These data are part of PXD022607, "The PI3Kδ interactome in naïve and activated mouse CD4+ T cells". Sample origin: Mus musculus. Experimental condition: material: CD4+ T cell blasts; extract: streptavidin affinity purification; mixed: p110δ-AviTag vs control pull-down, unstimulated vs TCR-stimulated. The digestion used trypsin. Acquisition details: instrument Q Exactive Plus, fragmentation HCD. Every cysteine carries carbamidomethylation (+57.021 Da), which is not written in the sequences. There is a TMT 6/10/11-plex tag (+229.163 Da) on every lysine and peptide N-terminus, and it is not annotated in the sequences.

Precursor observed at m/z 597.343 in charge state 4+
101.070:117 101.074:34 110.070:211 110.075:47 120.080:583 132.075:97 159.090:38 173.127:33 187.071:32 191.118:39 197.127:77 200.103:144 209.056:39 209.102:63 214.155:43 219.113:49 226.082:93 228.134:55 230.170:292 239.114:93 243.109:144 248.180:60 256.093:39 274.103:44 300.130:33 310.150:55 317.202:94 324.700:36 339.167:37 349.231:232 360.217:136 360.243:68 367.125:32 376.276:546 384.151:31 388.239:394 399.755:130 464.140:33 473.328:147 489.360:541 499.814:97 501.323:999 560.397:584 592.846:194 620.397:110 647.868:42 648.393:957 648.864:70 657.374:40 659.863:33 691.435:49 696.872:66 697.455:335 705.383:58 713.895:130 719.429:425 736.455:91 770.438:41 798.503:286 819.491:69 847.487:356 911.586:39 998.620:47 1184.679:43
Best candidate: SALFAQINQGESITHALK
Confidence: very strong, 99%
Modifications: only the fixed ones
Elemental formula: C101[13C]8H178N26[15N]2O31
Theoretical neutral mass: 2385.3422 Da
Intensity explained: 89%
Backbone bonds with an ion: 15 of 17
Organism: Mus musculus
Annotation: 101.070 [immonium Q]; 110.070 [immonium H]; 120.080 [immonium F]; 187.071 [internal GE]; 191.118 [internal FA-CO]; 200.103 [internal AQ]; 209.102 [internal HA]; 219.113 [internal FA]; 228.134 [internal IN]; 230.170 [intact tag]; 239.114 [internal TH]; 243.109 [internal NQ]; 256.093 [internal GES-H2O]; 274.103 [internal GES]; 300.130 [internal NQG]; 310.150 [internal THA]; 317.202 [b1]; 349.231 [y4²⁺]; 360.243 [a2]; 376.276 [y1]; 388.239 [b2]; 399.755 [y5²⁺]; 473.328 [a3]; 489.360 [y2]; 499.814 [y7²⁺]; 501.323 [b3]; 560.397 [y3]; 592.846 [y9²⁺]; 620.397 [a4]; 647.868 [y10-H2O²⁺]; 648.393 [b4]; 691.435 [a5]; 697.455 [y4]; 705.383 [y11-NH3²⁺]; 713.895 [y11²⁺]; 719.429 [b5]; 770.438 [y12²⁺]; 798.503 [y5]; 819.491 [a6]; 847.487 [b6]; 911.586 [y6]; 998.620 [y7]; 1184.679 [y9]